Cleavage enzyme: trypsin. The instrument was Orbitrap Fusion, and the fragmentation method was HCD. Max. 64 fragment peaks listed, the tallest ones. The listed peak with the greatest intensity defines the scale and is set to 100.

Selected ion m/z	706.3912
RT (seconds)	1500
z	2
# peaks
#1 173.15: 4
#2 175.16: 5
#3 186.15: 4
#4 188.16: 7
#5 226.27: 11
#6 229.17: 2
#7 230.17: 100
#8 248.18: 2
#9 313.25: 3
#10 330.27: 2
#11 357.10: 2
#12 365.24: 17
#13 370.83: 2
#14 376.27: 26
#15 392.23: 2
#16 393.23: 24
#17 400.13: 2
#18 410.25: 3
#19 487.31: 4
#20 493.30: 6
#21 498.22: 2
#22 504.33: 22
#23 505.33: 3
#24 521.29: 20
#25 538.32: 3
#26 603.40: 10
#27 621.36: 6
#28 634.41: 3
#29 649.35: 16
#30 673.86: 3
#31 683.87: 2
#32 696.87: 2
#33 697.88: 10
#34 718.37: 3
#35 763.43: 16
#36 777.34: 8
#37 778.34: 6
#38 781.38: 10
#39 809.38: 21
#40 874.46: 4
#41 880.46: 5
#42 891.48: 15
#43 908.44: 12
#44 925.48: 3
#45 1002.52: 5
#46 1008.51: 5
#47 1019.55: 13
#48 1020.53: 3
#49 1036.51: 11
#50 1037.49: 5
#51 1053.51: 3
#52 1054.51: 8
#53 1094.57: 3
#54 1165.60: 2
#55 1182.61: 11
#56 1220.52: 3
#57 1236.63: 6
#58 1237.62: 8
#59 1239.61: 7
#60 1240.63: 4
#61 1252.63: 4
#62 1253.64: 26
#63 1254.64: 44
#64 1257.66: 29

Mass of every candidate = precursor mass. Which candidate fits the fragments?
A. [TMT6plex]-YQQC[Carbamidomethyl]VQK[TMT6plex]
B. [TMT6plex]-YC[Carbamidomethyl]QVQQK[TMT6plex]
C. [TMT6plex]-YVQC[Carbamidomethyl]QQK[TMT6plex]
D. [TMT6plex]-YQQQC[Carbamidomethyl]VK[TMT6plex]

Chosen: A ([TMT6plex]-YQQC[Carbamidomethyl]VQK[TMT6plex]). Looking at matched b and y ions, we get 12 for A, 6 for B, 6 for C and 8 for D.

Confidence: high, 99%
Ions assigned:
* 230.17 = whole tag
* 376.27 = y1
* 393.23 = b1
* 504.33 = y2
* 809.38 = b4
* 521.29 = b2
* 365.24 = a1
* 649.35 = b3
* 763.43 = y4
* 891.48 = y5
* 1019.55 = y6
* 908.44 = b5
* 1036.51 = b6
* 781.38 = a4
* 603.40 = y3
* 697.88 = p-17^2
* 621.36 = a3
* 493.30 = a2
* 1002.52 = y6-17
* 1008.51 = a6
* 880.46 = a5
* 487.31 = y2-17
* 874.46 = y5-17